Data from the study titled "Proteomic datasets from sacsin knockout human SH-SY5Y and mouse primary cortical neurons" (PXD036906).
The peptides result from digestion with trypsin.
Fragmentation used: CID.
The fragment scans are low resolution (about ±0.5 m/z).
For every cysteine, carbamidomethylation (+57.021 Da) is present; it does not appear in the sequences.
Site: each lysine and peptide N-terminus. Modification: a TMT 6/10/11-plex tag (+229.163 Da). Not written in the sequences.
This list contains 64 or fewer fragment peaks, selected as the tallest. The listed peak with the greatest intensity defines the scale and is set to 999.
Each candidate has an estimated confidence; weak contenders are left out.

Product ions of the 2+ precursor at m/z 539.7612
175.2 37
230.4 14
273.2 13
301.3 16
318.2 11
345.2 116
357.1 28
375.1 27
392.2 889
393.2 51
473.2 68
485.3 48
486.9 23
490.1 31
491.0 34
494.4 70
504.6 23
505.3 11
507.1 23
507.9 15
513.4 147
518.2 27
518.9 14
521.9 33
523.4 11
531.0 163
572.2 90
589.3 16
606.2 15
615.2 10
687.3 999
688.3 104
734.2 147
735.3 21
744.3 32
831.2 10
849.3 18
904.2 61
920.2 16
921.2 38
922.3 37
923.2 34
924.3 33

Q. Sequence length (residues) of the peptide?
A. A total of 8 residues.

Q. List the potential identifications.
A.
1) DGAVDGCR (prob. 99%)

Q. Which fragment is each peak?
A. 175.2 y1 | 345.2 b1 | 375.1 y3-NH3 | 392.2 y3 | 393.2 y3 13C | 473.2 b3 | 490.1 y4-NH3 | 507.1 y4 | 531.0 precursor-H2O++ | 572.2 b4 | 687.3 b5 | 688.3 b5 13C | 734.2 y7 | 735.3 y7 13C | 744.3 b6 | 904.2 b7